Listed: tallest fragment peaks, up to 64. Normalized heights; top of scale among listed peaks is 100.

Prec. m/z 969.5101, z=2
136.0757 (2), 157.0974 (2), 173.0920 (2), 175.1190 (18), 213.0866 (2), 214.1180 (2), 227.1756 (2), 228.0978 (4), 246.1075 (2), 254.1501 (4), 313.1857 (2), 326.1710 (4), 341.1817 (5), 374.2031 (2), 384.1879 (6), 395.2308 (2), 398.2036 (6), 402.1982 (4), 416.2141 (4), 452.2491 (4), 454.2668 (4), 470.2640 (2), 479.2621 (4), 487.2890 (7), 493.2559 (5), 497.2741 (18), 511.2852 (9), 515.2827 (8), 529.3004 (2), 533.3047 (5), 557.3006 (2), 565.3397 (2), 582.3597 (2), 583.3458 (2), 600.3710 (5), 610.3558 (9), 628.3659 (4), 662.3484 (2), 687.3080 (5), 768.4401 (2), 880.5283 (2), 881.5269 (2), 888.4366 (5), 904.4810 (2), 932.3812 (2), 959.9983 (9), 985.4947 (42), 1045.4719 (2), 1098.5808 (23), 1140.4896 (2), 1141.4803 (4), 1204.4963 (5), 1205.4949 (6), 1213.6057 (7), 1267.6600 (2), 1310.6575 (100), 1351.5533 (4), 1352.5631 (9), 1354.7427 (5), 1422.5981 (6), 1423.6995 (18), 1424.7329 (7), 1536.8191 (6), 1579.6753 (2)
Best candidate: GVSGTILPDLPPEESASLR
Certainty: confident, 99%
PTMs: none | Chemical formula: C84H140N22O30 | Calculated mass: 1937.0106 Da | Share of listed intensity explained: 65% | Backbone bonds with an ion: 11 of 18
Explained peaks: y1 at 175.1190, y5 at 533.3047, y6 at 662.3484, y8 at 888.4366, y9 at 985.4947, y9 2+ at 493.2559, y10 at 1098.5808, y11 at 1213.6057, y12 at 1310.6575, y14 at 1536.8191, b2 at 157.0974, b5 at 402.1982, b6 at 515.2827, b7 at 628.3659, b5-H2O at 384.1879, b6-H2O at 497.2741, b7-H2O at 610.3558, a5 at 374.2031, a6 at 487.2890, a7 at 600.3710, int. PD at 213.0866, int. IL at 227.1756, int. SGT-H2O at 228.0978, int. SGT at 246.1075, int. LPD at 326.1710

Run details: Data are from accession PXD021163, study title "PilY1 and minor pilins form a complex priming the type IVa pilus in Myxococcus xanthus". Origin (species): Myxococcus xanthus DK 1622. Sample conditions: strain: DK1622 derivative. Peptides were produced with trypsin as the protease. Note that the instrument was Q Exactive.